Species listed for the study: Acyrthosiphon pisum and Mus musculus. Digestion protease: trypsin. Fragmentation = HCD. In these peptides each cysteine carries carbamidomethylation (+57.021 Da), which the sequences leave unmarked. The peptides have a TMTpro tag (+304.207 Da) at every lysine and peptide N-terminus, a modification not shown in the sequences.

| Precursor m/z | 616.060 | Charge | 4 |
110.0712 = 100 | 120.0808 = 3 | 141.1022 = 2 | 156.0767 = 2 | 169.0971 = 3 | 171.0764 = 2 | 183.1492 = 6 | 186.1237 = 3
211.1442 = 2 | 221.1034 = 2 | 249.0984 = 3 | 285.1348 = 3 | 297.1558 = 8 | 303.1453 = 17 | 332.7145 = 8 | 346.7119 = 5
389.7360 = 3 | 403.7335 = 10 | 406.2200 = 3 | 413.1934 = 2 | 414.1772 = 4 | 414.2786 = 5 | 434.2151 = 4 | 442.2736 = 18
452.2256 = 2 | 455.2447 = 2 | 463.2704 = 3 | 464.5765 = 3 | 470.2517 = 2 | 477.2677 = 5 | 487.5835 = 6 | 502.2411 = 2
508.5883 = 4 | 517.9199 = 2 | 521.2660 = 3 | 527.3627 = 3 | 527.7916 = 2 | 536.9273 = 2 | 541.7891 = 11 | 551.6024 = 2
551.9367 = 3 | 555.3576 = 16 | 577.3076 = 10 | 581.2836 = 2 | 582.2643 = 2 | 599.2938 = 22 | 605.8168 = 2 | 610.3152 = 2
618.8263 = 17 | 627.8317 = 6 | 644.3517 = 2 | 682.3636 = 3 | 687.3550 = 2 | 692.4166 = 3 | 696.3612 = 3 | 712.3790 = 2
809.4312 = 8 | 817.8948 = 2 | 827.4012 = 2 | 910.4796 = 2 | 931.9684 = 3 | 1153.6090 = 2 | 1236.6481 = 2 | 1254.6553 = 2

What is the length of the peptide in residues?
Peptide length = 18 residues.

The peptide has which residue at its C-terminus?
It is phenylalanine (F).

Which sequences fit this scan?
HLHNFEATHCTPLPAQHF (99%)

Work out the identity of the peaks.
303.1453: y2
502.2411: y4
599.2938: y5
712.3790: y6
809.4312: y7
910.4796: y8
442.2736: b1
555.3576: b2
692.4166: b3
346.7119: b3++
403.7335: b4++
477.2677: b5++
541.7891: b6++
1153.6090: b7
577.3076: b7++
1254.6553: b8
627.8317: b8++
696.3612: b9++
464.5765: b9+++
517.9199: b10+++
551.6024: b11+++
931.9684: b13++
285.1348: y2-H2O
413.1934: y3-H2O
414.1772: y3-NH3
582.2643: y5-NH3
1236.6481: b8-H2O
618.8263: b8-H2O++
687.3550: b9-H2O++
817.8948: b11-H2O++
414.2786: a1
527.3627: a2
141.1022: int. PA-CO
169.0971: int. PA
183.1492: int. PL-CO
211.1442: int. PL
297.1558: int. PAQ
434.2151: int. PAQH
644.3517: int. PLPAQH
110.0712: immonium H
120.0808: immonium F
551.9367: b11+++ isotope